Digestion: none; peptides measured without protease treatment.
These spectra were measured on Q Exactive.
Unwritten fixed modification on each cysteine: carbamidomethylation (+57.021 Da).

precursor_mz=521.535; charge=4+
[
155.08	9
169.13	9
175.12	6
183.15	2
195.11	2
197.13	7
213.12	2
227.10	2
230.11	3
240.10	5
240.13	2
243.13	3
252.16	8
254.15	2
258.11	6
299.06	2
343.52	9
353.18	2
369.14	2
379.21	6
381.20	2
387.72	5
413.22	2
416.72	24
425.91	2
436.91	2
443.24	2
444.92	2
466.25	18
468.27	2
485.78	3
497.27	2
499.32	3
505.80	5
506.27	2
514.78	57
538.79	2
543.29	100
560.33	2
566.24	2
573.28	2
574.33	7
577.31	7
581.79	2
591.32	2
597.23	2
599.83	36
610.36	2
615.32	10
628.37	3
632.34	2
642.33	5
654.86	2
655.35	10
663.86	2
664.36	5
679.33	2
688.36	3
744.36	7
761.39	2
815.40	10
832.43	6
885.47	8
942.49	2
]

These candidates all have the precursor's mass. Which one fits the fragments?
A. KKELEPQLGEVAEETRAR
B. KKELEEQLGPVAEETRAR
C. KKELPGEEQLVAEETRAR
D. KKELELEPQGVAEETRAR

B, peptide KKELEEQLGPVAEETRAR.

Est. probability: 99%
Assigned peaks:
543.29  y10^2+
514.78  y9^2+
599.83  y11^2+
416.72  y7^2+
466.25  y8^2+
815.40  y7-NH3
655.35  y12-NH3^2+
615.32  y5-NH3
169.13  PV-CO internal
155.08  GP internal
343.52  y9^3+
885.47  b7
252.16  y4^2+
197.13  PV internal
744.36  y6-NH3
379.21  b6^2+
175.12  y1
832.43  y7
258.11  EQ internal
240.10  EQ-H2O internal
628.37  b5
230.11  EQ-CO internal
243.13  EL internal
499.32  b4
506.27  y9-NH3^2+
610.36  b5-H2O
654.86  y12-H2O^2+
254.15  GPV internal
632.34  y5
663.86  y12^2+
381.20  y6^2+
761.39  y6
591.32  y11-NH3^2+
443.24  b7^2+